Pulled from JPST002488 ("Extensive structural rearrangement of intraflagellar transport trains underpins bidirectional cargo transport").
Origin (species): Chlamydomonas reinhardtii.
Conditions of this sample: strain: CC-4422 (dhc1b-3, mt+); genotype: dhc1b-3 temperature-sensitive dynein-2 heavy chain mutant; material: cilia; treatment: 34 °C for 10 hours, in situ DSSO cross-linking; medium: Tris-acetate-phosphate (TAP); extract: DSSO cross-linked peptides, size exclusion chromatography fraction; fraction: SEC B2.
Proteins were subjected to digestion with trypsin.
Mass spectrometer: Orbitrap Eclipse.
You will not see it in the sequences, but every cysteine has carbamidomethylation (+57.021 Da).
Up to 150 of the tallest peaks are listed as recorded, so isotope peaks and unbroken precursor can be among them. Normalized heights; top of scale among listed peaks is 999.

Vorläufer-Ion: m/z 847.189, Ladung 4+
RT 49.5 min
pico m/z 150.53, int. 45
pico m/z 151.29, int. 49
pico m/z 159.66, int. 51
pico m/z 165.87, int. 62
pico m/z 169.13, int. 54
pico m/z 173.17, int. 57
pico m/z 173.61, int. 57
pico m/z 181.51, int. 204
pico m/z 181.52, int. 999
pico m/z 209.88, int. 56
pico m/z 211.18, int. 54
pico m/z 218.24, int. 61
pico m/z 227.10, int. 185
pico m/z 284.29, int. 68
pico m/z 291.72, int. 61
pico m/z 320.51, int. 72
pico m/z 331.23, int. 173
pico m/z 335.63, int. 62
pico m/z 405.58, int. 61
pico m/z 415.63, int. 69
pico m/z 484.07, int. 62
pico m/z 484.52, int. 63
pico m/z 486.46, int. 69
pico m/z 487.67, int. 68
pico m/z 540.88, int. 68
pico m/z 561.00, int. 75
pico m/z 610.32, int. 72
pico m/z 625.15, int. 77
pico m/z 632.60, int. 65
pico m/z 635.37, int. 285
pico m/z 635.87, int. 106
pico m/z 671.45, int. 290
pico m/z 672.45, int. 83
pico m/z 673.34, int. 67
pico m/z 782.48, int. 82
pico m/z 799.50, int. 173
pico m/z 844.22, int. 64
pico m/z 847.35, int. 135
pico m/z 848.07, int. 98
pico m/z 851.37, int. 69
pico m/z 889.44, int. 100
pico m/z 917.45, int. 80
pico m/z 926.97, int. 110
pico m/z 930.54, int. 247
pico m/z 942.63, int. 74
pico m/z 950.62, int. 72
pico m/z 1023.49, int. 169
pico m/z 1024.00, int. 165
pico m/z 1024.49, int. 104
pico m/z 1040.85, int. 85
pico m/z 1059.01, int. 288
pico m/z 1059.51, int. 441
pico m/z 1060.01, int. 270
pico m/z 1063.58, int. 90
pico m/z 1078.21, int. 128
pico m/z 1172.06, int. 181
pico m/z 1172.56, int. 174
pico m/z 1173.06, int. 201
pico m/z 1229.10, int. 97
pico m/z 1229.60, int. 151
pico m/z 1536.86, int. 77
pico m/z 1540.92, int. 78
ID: LIVHAESDVVLGCHM[+15.9949]VGPDAPEIMQGLAVALK
Confidence: good
Lower-ranked matches: none
Modifications: oxidation on M15 | Chemical formula: C148H245N39O45S3 | Theoretical neutral mass: 3384.7244 Da | Share of listed intensity explained: 45% | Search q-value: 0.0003 | Protein: glutathione-disulfide reductase (CHLRE_06g262100v5, A0A2K3DMT3) | Protein's organism: Chlamydomonas reinhardtii | Residues the ladder does not order: L1-V10, L11-G17, P18-D19, P21-E22, G26-V29, A30-K32
Peak labels: b20++ isotope = 1059.51, y7 = 671.45, b20++ = 1059.01, y12++ = 635.37, b20++ 2nd isotope = 1060.01, y9 = 930.54, b22++ 2nd isotope = 1173.06, b22++ = 1172.06, b22++ isotope = 1172.56, y3 = 331.23, y8 = 799.50, b19++ = 1023.49, b19++ isotope = 1024.00, y12++ isotope = 635.87, b19++ 2nd isotope = 1024.49, b10 = 1063.58, y7 isotope = 672.45, y8-NH3 = 782.48, b17++ = 917.45